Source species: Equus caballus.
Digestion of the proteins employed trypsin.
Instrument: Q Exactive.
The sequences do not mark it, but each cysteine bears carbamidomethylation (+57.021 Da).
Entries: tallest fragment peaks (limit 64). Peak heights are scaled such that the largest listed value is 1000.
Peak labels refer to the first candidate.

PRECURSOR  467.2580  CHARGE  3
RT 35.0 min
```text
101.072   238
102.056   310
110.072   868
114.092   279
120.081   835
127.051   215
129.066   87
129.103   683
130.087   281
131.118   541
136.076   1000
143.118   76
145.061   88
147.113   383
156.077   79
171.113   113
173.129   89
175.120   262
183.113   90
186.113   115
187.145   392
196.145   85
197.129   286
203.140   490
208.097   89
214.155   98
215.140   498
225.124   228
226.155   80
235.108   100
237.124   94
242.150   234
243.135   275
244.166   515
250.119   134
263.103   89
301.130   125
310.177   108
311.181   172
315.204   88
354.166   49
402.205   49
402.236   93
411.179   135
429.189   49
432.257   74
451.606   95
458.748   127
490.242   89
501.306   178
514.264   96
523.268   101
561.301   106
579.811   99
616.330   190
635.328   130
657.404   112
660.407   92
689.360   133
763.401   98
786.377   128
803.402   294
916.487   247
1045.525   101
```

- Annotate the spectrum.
  y1 +K: 147.11
y3 +RE: 432.26
y4 +E: 561.30
y5 +Q: 689.36
y6 +N: 803.40
y6++: 402.21
y7 +L: 916.49
y7++: 458.75
y8 +E: 1045.53
y8++: 523.27
y9++ +L: 579.81
b2 +LQ: 242.15
y1-H2O: 129.10
y1-NH3: 130.09
y6-NH3: 786.38
y8-H2O++: 514.26
y10-NH3++: 635.33
b2-NH3: 225.12
a2: 214.16
immonium Q: 101.07
immonium E: 102.06

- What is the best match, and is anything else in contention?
  LQLELNQEREK (confident, 99%)

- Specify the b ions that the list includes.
  b2.

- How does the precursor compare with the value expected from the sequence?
  The calculated m/z is 467.2562, so the error is +3.9 ppm.

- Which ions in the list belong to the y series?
  y1, y3, y4, y5, y6, y7, y8 and y9.

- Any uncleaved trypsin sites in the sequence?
  No cut occurred after R9, so the count is 1.